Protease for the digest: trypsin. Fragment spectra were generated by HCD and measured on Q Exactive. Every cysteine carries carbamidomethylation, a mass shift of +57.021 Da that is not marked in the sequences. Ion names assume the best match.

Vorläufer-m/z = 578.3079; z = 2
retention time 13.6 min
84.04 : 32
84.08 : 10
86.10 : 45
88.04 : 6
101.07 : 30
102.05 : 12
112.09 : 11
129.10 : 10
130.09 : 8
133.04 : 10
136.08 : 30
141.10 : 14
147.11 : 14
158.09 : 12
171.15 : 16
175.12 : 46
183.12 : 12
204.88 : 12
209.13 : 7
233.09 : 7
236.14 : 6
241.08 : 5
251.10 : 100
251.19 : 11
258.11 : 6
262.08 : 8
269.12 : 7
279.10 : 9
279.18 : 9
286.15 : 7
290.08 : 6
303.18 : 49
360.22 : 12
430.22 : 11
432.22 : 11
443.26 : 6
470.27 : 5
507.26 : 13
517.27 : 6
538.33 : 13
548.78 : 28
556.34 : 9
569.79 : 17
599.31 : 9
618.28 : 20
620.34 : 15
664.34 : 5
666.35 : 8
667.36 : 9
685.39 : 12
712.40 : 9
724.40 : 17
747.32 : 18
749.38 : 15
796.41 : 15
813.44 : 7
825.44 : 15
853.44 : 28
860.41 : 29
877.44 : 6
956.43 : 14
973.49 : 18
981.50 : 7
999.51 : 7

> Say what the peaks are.
175.12: y1
303.18: y2
432.22: y3
618.28: y5
747.32: y6
860.41: y7
973.49: y8
183.12: b1
538.33: b4
724.40: b6
853.44: b7
981.50: b8
158.09: y1-NH3
286.15: y2-NH3
279.18: b2-NH3
825.44: a7
569.79: p-NH3^2
84.04: Imm-E-H2O
86.10: Imm-L/I
101.07: Imm-Q
102.05: Imm-E
112.09: Imm-R-NH3

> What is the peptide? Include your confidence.
1. [Delta:H(2)C(2)]-RLLEGEEQR (probable, 90%)

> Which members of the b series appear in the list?
b1, b4, b6, b7 and b8.

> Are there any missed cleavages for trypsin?
Count: 1. Location: after R1.

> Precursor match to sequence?
A theoretical m/z of 578.3095 puts the error at -2.7 ppm.

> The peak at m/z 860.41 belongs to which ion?
The peak at m/z 860.41 is assigned to y7, which represents the last 7 residues (LEGEEQR), charge 1+.